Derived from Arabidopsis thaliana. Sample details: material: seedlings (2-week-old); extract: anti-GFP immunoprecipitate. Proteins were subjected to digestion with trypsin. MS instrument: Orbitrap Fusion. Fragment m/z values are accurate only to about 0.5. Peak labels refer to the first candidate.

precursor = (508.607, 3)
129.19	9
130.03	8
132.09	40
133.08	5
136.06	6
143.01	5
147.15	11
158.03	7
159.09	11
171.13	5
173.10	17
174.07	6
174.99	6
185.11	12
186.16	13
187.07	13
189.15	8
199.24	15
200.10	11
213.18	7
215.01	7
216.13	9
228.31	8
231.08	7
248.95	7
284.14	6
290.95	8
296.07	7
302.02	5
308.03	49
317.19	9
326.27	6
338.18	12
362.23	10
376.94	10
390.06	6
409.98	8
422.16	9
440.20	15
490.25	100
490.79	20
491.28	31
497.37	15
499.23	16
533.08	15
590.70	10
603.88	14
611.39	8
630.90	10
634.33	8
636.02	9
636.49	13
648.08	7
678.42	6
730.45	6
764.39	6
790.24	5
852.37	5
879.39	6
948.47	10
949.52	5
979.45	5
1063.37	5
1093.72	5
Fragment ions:
132.09,y1 +L
231.08,y2 +V
186.16,b2 +[Carbamidomethyl]-GA
422.16,b4 +VH
636.49,b6 +DV
764.39,b7 +K
879.39,b8 +D
440.20,b8²⁺
490.25,b9²⁺ +V
603.88,b11²⁺ +LD
213.18,y2-H2O
611.39,y11-H2O²⁺
158.03,a2
Peptide call: [Carbamidomethyl]-GAVHDVKDVLDSVL [low, 60%]; alternatively GAVH[Carbamidomethyl]DVKDVLDSVL [very low, 25%]
Organism: Homo sapiens; Precursor neutral mass: 1522.799 Da